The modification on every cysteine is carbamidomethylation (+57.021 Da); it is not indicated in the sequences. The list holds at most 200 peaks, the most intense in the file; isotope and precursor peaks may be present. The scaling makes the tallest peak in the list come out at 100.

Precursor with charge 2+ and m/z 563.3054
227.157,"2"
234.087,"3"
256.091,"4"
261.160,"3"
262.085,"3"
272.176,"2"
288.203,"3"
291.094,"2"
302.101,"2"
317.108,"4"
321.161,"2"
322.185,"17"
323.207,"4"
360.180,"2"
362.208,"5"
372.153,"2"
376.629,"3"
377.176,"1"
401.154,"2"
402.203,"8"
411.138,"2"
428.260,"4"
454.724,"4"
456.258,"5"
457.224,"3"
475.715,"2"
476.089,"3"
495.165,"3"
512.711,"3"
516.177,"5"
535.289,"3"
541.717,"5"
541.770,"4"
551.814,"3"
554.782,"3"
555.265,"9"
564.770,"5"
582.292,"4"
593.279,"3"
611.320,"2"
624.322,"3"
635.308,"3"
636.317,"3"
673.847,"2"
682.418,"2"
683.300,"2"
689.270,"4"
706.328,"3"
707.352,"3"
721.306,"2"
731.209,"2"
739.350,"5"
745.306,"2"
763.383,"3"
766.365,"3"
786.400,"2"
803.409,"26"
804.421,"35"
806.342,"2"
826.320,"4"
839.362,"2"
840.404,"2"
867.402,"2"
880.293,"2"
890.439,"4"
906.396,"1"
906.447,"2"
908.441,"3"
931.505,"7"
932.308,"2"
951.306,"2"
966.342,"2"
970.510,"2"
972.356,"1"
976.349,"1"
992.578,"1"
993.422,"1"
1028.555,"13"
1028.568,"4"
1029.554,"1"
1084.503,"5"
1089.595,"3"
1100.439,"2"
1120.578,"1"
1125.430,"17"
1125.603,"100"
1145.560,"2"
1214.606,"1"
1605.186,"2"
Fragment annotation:
m/z 322.185: y2 +FR
m/z 635.308: y5 +TPD
m/z 803.409: y7 +PA
m/z 402.203: y7^2
m/z 931.505: y8 +K
m/z 1028.555: y9 +P
m/z 323.207: b3 +PPK
m/z 804.421: b8
m/z 786.400: b8-H2O
m/z 554.782: parent-NH3^2
m/z 1125.603: parent
m/z 1029.554: y9 iso1
Candidate: PPKPATPDFR (confidence 98%)
Modified residues: none; Elemental formula: C52H80N14O14; Calculated monoisotopic mass: 1124.5978 Da; Error: -1.4 ppm; Source protein: Myosin light chain kinase, smooth muscle (MYLK, Q15746); Precursor neutral mass: 1124.596 Da; Termini: one end was not made by the enzyme

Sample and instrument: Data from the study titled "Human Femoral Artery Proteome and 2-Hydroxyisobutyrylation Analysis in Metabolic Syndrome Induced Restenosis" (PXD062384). Sample from Homo sapiens. The enzyme used for digestion was trypsin. The peptides were measured on timsTOF Pro. Where isotope peaks gave a fragment's charge, it was converted to its singly charged m/z.